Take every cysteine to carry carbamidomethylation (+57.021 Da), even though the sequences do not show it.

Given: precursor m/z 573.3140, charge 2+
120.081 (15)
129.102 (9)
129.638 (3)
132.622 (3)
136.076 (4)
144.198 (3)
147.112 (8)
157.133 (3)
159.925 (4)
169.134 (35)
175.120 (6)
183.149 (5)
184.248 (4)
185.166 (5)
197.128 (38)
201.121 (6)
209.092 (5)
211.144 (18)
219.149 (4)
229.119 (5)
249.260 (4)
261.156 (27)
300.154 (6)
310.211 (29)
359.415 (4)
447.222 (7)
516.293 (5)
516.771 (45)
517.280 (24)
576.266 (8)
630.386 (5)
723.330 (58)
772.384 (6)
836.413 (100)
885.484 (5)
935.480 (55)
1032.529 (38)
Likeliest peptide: IPVIFEADNK
Confidence in the match: moderate
Alternative assignments: IPVLFEADNK (very low)
These differ only by I and L, which have the same mass.
Measured neutral mass: 1144.613 Da
Assigned peaks (first sequence): y7+ 836.41, y6+ 723.33, y8+ 935.48, y9++ 516.77, y9+ 1032.53, int PV 197.13, int PV-CO 169.13, b3+ 310.21, y2+ 261.16, b2+ 211.14, F immonium 120.08, y1-H2O+ 129.10, y1+ 147.11, y5+ 576.27, y4+ 447.22, a2+ 183.15

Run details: The study covers Spodoptera frugiperda and Trichoplusia ni. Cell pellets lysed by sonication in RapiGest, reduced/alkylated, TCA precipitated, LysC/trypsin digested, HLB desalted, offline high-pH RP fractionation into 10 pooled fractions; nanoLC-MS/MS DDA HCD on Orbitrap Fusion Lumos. Recorded for this sample: strain: High Five; material: cells; extract: tryptic peptides, high pH reversed-phase prefractionated; method: MaxQuant Andromeda peak list, HCD FTMS. The protease here was trypsin. Peaks come from MaxQuant's processed lists, in which most multiply charged fragments are given as 1+.